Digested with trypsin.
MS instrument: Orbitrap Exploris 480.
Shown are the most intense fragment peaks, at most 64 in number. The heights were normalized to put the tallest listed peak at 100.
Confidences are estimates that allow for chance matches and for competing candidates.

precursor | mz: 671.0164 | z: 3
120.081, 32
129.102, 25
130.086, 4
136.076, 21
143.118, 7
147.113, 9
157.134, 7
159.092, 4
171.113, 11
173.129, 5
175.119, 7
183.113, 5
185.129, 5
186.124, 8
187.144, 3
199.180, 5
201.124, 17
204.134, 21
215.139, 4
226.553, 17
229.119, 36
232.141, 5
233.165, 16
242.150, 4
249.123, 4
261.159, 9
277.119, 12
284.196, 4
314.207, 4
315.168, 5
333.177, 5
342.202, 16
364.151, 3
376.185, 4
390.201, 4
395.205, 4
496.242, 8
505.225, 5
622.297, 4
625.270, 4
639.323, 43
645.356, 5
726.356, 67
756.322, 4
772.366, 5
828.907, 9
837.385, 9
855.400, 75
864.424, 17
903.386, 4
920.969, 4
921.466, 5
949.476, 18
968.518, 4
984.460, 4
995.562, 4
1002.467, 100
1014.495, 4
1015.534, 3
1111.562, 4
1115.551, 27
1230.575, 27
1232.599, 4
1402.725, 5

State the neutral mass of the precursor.
2010.027 Da [(m/z − 1.00728) × 3].

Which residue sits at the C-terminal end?
K = lysine.

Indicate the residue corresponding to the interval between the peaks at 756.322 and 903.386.
Difference 147.064, in line with phenylalanine (F) (residue mass 147.068).

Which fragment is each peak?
{"imm F": 120.08, "y1-H2O": 129.10, "y1-NH3": 130.09, "imm Y": 136.08, "a2": 143.12, "y1": 147.11, "b2": 171.11, "y2-H2O": 186.12, "y2": 204.13, "internal-GIA": 242.15, "b3": 284.20, "y3-H2O": 315.17, "y3": 333.18, "y4": 496.24, "y6": 756.32, "y12^2+": 772.37, "y13^2+": 828.91, "y14^2+": 864.42, "y7": 903.39, "y15^2+": 920.97, "y15^2+ 13C": 921.47, "y16^2+": 949.48}

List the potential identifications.
IGIALNRLEQFMEYEGK
Estimated confidence: confident

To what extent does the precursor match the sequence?
m/z (calc) = 671.0154; error = +1.5 ppm.

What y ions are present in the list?
y1, y2, y3, y4, y6, y7, y12, y13, y14, y15 and y16.

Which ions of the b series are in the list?
b2 and b3.

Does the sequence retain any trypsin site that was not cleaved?
1; cleavage was missed after R7.